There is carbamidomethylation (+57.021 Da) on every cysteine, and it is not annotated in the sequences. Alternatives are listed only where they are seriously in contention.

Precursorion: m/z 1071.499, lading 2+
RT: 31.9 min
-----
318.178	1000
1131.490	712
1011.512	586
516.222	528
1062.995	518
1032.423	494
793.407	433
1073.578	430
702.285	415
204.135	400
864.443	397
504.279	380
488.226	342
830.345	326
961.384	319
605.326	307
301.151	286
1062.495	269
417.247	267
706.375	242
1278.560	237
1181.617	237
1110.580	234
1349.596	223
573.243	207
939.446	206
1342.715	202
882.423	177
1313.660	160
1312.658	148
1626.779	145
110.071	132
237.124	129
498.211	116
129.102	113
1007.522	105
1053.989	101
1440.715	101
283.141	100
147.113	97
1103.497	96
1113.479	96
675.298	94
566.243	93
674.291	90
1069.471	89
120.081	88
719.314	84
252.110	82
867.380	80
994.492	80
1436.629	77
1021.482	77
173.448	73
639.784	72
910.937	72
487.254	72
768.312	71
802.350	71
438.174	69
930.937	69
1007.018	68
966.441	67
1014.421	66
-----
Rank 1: TYGGHGEQMAVFASTTSVNGK (high)
Modified residues: none; Chemical formula: C91H140N26O32S; Calculated mass: 2140.9848 Da; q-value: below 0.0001; Precursor neutral mass: 2140.983 Da; Residues whose order the peaks leave open: T1-Y2
Labelled peaks:
-----
318.178	1000 "y3"
1131.490	712 "b11"
1011.512	586 "y10"
516.222	528 "b5"
1062.995	518 "parent-NH3++"
1032.423	494 "b10"
793.407	433 "y8"
1073.578	430 "?"
702.285	415 "b7"
204.135	400 "y2"
864.443	397 "y9"
504.279	380 "y5"
488.226	342 "a5"
830.345	326 "b8"
961.384	319 "b9"
605.326	307 "y6"
301.151	286 "y3-NH3"
1062.495	269 "parent-H2O++"
417.247	267 "y4"
706.375	242 "y7"
1278.560	237 "b12"
1181.617	237 "y12"
1110.580	234 "y11"
1349.596	223 "b13"
573.243	207 "b6"
939.446	206 "y19++"
1342.715	202 "?"
882.423	177 "y17++"
1313.660	160 "y13 isotope"
1312.658	148 "y13"
1626.779	145 "y16"
110.071	132 "H immonium"
237.124	129 "a2"
498.211	116 "b5-H2O"
129.102	113 "y1-H2O"
1007.522	105 "?"
1053.989	101 "?"
1440.715	101 "y14"
283.141	100 "?"
147.113	97 "y1"
1103.497	96 "a11"
1113.479	96 "b11-H2O"
675.298	94 "b13++"
566.243	93 "?"
674.291	90 "a7"
1069.471	89 "?"
120.081	88 "F immonium"
719.314	84 "?"
252.110	82 "int(GGH)"
867.380	80 "?"
994.492	80 "y10-NH3"
1436.629	77 "b14"
1021.482	77 "?"
173.448	73 "?"
639.784	72 "b12++"
910.937	72 "y18++"
487.254	72 "y5-NH3"
768.312	71 "?"
802.350	71 "a8"
438.174	69 "?"
930.937	69 "y19-NH3++"
1007.018	68 "?"
966.441	67 "?"
1014.421	66 "b10-H2O"
-----

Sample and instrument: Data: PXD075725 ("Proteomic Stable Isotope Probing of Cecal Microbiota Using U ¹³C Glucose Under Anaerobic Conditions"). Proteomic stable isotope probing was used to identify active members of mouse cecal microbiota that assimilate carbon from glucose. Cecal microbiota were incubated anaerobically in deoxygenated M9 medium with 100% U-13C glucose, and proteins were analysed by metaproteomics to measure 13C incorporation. Proteins extracted from anaerobic cultures, FASP trypsin digestion (30 kDa filters), desalted; 1 µg peptides on XSelect CSH C18 nanoLC, 90 min gradient, Orbitrap Fusion DDA, HCD MS2 at 30,000 resolution, 5 m/z isolation window. Recorded for this sample: organism: mouse cecal microbiota; treatment: 100% U-13C glucose labelling; medium: deoxygenated M9 medium with 0.3 g/L sodium thioglycolate; setting: anaerobic incubation. Digestion enzyme: trypsin. These are HCD spectra acquired on Orbitrap Fusion Lumos.